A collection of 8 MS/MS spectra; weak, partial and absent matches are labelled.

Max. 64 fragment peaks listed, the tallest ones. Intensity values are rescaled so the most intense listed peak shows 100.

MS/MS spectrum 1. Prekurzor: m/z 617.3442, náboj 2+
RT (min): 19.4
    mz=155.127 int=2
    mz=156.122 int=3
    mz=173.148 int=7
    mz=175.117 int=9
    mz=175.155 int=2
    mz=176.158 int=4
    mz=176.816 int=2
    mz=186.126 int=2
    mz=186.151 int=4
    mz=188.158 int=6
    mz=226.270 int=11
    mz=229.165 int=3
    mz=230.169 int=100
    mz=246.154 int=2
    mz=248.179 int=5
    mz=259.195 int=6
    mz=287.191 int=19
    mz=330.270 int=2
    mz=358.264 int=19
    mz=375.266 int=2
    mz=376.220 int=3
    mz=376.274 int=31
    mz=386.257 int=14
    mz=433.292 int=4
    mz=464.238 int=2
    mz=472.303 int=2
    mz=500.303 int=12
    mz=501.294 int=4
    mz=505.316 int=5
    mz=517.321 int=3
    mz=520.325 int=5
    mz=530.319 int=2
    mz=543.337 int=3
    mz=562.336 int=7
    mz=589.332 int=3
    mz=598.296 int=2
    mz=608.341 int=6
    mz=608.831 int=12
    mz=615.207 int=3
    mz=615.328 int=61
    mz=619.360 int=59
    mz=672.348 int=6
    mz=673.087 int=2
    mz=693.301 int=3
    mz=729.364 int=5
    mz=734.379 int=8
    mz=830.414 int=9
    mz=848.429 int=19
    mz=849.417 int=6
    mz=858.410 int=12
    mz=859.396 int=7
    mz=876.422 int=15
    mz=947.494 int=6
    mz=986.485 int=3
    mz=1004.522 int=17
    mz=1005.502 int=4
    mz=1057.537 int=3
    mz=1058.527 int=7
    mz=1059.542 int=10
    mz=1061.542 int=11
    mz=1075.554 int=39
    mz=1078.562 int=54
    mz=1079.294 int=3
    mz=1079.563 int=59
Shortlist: {"(tmt)-GVNN(deam)GGEK(tmt)": 0.99}
Precursor mass error: -2.3 ppm
What each peak is: cleaved tag at 230.169, a1 at 259.195, b1 at 287.191, a2 at 358.264, y1 at 376.274, b2 at 386.257, a3 at 472.303, b3 at 500.303, y2 at 505.316, y3 at 562.336, b4-NH3 at 598.296, precursor-H2O++ at 608.341, precursor-NH3++ at 608.831, b4 at 615.328, y4 at 619.360, b5 at 672.348, b6 at 729.364, y5 at 734.379, y6-H2O at 830.414, y6 at 848.429, b7 at 858.410, y7 at 947.494

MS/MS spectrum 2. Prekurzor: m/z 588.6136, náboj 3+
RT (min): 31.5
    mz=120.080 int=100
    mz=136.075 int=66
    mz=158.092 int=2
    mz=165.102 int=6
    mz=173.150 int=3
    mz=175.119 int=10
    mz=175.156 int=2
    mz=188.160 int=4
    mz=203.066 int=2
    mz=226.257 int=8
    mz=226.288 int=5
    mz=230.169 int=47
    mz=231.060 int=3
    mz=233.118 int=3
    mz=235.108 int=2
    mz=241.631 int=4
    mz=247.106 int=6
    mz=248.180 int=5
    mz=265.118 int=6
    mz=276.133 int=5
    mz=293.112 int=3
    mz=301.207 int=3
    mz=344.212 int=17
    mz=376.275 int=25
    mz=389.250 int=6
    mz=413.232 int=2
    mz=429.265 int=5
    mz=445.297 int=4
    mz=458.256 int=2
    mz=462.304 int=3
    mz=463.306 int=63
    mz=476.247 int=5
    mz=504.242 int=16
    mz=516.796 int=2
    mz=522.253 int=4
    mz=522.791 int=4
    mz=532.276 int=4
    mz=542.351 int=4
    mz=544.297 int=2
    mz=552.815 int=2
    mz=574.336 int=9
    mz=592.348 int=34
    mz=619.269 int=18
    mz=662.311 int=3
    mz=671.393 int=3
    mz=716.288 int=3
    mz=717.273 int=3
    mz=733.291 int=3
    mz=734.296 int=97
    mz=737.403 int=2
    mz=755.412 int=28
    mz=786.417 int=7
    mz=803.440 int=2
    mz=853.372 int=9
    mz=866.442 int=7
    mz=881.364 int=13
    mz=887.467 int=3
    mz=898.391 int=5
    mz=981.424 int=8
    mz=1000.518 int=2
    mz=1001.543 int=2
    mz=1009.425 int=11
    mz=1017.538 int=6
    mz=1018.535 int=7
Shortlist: {"(tmt)-NC(cam)N(deam)DFQYESK(tmt)": 0.99}
Precursor mass error: -2.7 ppm
What each peak is: immonium F at 120.080, immonium Y at 136.075, int. N(deam)D-CO at 203.066, cleaved tag at 230.169, int. N(deam)D at 231.060, int. YE-CO at 265.118, int. FQ at 276.133, int. YE at 293.112, b1 at 344.212, y1 at 376.275, y2-H2O at 445.297, y2 at 463.306, a2 at 476.247, b2 at 504.242, y3-H2O at 574.336, y3 at 592.348, b3 at 619.269, b4-H2O at 716.288, b4-NH3 at 717.273, b4 at 734.296, y4-H2O at 737.403, y4 at 755.412, a5 at 853.372, y5-NH3 at 866.442, b5 at 881.364, a6 at 981.424, b6 at 1009.425

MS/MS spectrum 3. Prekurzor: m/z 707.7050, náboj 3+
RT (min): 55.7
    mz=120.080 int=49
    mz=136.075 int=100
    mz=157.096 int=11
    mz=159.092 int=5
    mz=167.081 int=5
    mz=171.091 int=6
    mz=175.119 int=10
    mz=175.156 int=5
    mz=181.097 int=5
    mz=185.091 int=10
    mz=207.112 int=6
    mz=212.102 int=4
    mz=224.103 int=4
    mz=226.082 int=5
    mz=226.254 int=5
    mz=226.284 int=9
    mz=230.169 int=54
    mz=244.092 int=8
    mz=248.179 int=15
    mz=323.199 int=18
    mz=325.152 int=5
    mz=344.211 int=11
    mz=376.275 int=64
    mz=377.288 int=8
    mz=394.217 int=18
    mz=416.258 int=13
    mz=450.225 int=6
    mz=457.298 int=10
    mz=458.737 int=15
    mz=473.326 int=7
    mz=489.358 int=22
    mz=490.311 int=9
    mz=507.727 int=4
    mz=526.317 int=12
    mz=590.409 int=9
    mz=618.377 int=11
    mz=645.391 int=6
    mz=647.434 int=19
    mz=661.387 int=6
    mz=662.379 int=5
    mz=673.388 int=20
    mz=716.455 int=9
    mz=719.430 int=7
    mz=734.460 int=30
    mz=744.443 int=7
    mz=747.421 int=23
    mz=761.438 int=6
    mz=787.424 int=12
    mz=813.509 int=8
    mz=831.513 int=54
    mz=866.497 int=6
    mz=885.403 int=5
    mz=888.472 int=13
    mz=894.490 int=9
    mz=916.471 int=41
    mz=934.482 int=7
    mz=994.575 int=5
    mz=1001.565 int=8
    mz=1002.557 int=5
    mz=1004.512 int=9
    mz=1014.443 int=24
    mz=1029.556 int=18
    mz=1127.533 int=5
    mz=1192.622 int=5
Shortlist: {"(tmt)-NLS(ph)FNELYPSGTLK(tmt)": 0.98}
Precursor mass error: -1.4 ppm
What each peak is: immonium F at 120.080, immonium Y at 136.075, int. PS-CO at 157.096, int. PS-H2O at 167.081, int. PS at 185.091, int. NE-H2O at 226.082, cleaved tag at 230.169, int. NE at 244.092, b1 at 344.211, y1 at 376.275, y6++ at 416.258, b2 at 457.298, y2 at 489.358, b3-H3PO4 at 526.317, y3 at 590.409, y4 at 647.434, b4-H3PO4 at 673.388, y5-H2O at 716.455, y5 at 734.460, b5-H3PO4 at 787.424, y6-H2O at 813.509, y6 at 831.513, b5 at 885.403, b6-H3PO4 at 916.471, y7 at 994.575, b6 at 1014.443, b7-H3PO4 at 1029.556, b7 at 1127.533, b8-H3PO4 at 1192.622

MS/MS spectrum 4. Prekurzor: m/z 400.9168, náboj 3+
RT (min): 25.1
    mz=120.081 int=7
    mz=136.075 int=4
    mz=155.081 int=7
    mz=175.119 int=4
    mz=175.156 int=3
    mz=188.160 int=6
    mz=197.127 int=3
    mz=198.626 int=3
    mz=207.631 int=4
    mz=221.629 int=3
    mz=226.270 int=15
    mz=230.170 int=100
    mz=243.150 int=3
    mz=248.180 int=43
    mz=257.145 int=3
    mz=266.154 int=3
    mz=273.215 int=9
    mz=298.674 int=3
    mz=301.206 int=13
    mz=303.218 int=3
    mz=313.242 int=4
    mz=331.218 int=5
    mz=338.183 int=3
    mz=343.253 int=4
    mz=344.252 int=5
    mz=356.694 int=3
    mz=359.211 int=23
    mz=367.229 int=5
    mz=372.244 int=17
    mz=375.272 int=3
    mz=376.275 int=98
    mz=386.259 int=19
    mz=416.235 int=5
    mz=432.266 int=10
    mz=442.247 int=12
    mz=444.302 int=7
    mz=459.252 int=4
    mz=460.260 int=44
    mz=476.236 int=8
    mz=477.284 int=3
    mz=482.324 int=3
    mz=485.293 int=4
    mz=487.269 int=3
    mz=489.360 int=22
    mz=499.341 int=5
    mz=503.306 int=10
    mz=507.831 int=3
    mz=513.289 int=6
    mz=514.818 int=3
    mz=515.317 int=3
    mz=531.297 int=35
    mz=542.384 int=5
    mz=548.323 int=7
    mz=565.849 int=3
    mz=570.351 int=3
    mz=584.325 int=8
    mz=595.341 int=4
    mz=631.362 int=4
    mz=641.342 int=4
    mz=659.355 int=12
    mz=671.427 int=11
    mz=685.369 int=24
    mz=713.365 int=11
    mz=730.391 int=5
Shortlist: no reliable match

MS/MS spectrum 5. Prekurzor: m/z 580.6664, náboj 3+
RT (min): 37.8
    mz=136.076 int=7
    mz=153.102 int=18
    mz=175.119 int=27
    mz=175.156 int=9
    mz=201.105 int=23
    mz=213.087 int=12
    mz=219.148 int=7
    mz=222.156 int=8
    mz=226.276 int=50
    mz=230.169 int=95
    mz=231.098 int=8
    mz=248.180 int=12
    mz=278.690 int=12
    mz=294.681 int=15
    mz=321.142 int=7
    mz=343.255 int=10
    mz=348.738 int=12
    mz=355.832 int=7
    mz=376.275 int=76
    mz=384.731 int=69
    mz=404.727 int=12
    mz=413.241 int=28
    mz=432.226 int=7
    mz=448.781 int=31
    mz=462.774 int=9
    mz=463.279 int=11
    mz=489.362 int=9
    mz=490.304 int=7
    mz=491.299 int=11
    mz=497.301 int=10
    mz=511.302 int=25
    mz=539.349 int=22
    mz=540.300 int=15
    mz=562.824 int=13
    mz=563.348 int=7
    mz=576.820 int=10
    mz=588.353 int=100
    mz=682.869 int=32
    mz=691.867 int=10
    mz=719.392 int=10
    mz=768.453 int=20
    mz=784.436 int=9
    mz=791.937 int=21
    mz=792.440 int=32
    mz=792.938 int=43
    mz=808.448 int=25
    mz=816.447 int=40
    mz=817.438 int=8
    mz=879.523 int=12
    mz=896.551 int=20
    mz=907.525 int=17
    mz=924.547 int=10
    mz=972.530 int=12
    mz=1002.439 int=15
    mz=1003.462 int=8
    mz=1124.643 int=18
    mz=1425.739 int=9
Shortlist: {"(tmt)-LGRPDGVPMPDK(tmt)": 0.99}
Precursor mass error: -1.8 ppm
What each peak is: int. PD at 213.087, cleaved tag at 230.169, b3++ at 278.690, y3++ at 294.681, b1 at 343.255, y1 at 376.275, b5++ at 384.731, b6-NH3++ at 404.727, b6++ at 413.241, b7++ at 462.774, y2 at 491.299, b8++ at 511.302, b3-NH3 at 539.349, b9++ at 576.820, y3 at 588.353, b11++ at 682.869, y4 at 719.392, b5 at 768.453, b6-NH3 at 808.448, y5 at 816.447, a7 at 896.551, b7-NH3 at 907.525, b7 at 924.547, y7 at 972.530

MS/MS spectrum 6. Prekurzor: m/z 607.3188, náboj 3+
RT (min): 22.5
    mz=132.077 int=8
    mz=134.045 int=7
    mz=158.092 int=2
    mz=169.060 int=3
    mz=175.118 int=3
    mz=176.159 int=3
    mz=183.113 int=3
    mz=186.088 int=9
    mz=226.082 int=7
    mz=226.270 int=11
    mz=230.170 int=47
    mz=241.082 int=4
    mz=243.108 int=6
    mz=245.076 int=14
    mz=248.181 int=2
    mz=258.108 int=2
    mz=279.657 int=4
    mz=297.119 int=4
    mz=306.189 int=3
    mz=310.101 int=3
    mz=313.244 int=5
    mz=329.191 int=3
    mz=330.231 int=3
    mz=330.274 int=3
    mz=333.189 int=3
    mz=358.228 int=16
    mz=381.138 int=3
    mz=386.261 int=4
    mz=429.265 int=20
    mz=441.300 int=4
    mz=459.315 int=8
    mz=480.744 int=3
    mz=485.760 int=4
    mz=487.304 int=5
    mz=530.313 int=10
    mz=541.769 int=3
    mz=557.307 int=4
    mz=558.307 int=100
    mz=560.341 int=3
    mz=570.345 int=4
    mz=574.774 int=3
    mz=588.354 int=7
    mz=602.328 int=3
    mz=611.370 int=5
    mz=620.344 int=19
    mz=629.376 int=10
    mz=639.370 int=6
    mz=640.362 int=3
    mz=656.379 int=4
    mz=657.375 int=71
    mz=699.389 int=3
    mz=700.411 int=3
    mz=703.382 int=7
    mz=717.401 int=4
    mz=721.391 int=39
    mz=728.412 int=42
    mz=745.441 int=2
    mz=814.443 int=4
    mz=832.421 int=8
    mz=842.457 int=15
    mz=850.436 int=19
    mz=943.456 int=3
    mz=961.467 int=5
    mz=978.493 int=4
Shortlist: {"(tmt)-QAEVANQETK(tmt)ED": 0.99}
Precursor mass error: -1.1 ppm
What each peak is: y1 at 134.045, int. AN-CO at 158.092, int. AN at 186.088, cleaved tag at 230.170, int. NQ at 243.108, y2-H2O at 245.076, int. QE at 258.108, a1 at 330.231, b1 at 358.228, b2 at 429.265, int. TK(tmt)-H2O at 441.300, int. TK(tmt) at 459.315, y6-H2O++ at 480.744, int. K(tmt)E at 487.304, a3 at 530.313, b3 at 558.307, int. ETK(tmt)-H2O at 570.345, int. ETK(tmt) at 588.354, y3-H2O at 602.328, y3 at 620.344, a4 at 629.376, b4-H2O at 639.370, b4 at 657.375, y4-H2O at 703.382, int. ETK(tmt)E at 717.401, y4 at 721.391, b5 at 728.412, y5-H2O at 832.421, b6 at 842.457, y5 at 850.436, y6-NH3 at 961.467, y6 at 978.493

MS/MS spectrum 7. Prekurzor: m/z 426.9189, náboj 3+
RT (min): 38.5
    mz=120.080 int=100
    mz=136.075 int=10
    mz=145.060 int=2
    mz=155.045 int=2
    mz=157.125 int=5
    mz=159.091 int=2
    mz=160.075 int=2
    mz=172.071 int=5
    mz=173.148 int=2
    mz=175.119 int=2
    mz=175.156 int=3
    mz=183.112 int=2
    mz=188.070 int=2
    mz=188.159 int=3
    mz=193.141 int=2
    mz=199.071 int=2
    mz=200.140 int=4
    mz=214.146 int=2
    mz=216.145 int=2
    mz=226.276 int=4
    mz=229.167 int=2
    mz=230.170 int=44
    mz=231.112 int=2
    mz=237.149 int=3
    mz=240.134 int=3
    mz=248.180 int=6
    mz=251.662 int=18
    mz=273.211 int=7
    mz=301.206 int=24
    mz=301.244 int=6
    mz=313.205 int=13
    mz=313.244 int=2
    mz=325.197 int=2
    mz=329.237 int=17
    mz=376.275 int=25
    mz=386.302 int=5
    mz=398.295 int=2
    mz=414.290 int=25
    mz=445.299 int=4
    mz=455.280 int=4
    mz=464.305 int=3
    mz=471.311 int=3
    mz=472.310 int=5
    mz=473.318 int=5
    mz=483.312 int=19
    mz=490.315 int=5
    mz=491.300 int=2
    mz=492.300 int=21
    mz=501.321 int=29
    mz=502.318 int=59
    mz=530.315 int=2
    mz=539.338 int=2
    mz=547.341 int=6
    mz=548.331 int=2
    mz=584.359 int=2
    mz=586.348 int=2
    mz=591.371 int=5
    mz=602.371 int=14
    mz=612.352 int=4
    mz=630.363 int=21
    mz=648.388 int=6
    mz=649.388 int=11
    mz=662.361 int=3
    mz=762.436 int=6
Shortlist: {"(tmt)-ALSEFGS(-h2o)K(tmt)": 0.90}
Precursor mass error: -2.9 ppm
What each peak is: immonium F at 120.080, y2-H2O++ at 214.146, cleaved tag at 230.170, y3++ at 251.662, a1 at 273.211, b1 at 301.206, y4++ at 325.197, y1 at 376.275, b2 at 414.290, y2 at 445.299, b3-H2O at 483.312, b3 at 501.321, y3 at 502.318, a4 at 602.371, b4-H2O at 612.352, b4 at 630.363, y4 at 649.388

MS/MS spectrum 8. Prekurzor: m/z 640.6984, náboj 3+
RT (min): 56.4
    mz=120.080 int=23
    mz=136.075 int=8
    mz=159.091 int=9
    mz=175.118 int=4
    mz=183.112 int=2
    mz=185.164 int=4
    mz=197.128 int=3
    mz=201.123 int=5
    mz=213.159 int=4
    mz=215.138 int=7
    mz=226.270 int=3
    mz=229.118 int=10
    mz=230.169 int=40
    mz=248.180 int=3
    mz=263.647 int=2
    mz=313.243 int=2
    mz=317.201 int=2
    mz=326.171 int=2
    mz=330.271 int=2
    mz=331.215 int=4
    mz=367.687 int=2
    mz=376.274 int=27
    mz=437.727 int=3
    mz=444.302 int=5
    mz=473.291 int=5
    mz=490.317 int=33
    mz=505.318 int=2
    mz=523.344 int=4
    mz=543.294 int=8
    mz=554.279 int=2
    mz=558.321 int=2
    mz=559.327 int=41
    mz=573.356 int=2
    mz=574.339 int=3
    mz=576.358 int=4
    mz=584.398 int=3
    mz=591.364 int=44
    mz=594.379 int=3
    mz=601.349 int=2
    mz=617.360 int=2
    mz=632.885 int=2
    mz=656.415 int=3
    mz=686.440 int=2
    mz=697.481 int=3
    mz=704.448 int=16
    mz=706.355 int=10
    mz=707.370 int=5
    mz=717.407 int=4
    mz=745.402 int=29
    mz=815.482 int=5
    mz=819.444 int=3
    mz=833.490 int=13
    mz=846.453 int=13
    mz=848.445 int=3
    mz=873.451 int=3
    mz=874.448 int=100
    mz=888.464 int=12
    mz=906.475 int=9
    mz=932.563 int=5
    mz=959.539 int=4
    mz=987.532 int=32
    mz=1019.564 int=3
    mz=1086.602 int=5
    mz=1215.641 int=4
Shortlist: {"(tmt)-TLDWEIVELTNK(tmt) via the M+1 peak": 0.99}
What each peak is: immonium W at 159.091, int. IV-CO at 185.164, int. LT-H2O at 197.128, int. LD-CO at 201.123, int. IV at 213.159, int. LT at 215.138, int. LD at 229.118, cleaved tag at 230.169, b1 at 331.215, y1 at 376.274, b2 at 444.302, y2-NH3 at 473.291, y2 at 490.317, b3 at 559.327, y3-H2O at 573.356, y3-NH3 at 574.339, y3 at 591.364, y4-H2O at 686.440, y4 at 704.448, a4 at 717.407, b4 at 745.402, y5-H2O at 815.482, y5 at 833.490, a5 at 846.453, b5 at 874.448, y6 at 932.563, a6 at 959.539, b6 at 987.532, b7 at 1086.602, b8 at 1215.641

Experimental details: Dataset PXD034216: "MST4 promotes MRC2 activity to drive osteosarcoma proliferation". The material is from Homo sapiens. Recorded for this sample: strain: SaOS-2; material: osteosarcoma cells; tmt mix: MST4 overexpression and empty vector control, three replicates each. Protein cleavage by trypsin. The measurements used Orbitrap Fusion as the mass spectrometer and HCD for fragmentation.